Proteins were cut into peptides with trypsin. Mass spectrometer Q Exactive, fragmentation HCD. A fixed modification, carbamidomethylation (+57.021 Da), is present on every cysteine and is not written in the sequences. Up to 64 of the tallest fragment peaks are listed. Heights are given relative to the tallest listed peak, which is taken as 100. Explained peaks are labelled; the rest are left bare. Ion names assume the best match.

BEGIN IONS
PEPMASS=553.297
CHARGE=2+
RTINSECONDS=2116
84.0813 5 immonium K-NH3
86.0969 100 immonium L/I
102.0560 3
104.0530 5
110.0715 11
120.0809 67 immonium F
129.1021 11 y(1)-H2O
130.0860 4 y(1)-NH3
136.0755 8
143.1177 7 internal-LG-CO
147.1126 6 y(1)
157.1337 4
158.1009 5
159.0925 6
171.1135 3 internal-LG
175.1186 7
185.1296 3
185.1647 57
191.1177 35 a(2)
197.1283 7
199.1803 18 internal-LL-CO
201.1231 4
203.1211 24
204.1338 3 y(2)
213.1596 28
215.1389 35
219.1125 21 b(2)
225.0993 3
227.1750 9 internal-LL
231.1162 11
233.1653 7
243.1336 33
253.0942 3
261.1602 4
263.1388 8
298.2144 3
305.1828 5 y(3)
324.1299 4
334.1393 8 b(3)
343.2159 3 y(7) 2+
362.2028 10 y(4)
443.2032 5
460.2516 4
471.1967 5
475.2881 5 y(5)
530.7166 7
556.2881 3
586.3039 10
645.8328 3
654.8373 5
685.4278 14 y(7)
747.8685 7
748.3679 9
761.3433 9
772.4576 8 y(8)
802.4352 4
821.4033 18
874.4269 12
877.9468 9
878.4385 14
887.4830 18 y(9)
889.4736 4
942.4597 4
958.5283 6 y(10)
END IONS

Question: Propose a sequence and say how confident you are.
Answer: FADSPLLGTGK
ID confidence: very high, 99%
Alternative assignments: none found

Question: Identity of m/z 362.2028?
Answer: The m/z 362.2028 peak is y(4), meaning the last 4 residues (GTGK), charge 1+.